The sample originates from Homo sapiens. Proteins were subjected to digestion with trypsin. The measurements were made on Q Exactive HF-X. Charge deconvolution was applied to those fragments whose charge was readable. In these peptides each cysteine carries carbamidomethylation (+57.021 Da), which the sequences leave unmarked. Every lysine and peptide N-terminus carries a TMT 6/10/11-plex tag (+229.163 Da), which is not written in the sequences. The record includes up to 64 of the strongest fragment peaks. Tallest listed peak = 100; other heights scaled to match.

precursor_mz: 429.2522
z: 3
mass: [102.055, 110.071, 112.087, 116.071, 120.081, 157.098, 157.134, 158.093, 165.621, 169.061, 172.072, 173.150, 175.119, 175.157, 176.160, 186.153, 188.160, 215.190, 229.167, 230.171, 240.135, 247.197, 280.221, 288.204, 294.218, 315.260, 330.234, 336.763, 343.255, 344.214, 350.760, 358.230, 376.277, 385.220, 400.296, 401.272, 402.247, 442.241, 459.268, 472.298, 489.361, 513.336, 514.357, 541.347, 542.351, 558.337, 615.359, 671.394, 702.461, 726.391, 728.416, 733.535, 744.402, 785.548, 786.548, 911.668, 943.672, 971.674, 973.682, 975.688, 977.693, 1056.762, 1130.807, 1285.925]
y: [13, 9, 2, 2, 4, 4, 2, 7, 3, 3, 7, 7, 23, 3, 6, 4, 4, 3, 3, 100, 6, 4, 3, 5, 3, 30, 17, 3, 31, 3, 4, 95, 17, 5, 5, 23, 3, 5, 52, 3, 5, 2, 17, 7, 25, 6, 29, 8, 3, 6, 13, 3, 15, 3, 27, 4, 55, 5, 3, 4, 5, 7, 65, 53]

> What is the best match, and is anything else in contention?
QAIEGVGNLR (prob. 99%)

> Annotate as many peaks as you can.
  175.12 y1
  288.20 y2
  402.25 y3
  459.27 y4
  558.34 y5
  615.36 y6
  744.40 y7
  358.23 b1
  542.35 b3
  671.39 b4
  728.42 b5
  158.09 y1-NH3
  385.22 y3-NH3
  442.24 y4-NH3
  726.39 y7-H2O
  330.23 a1
  401.27 a2
  514.36 a3
  102.06 immonium E
  112.09 immonium R-NH3
  230.17 cleaved tag

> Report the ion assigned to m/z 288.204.
m/z 288.204 is y2: the last 2 residues (LR), charge 1+.

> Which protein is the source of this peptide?
Transcription elongation factor SPT5 (SUPT5H, O00267), residues 237 to 246.

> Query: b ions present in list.
b1, b3, b4 and b5.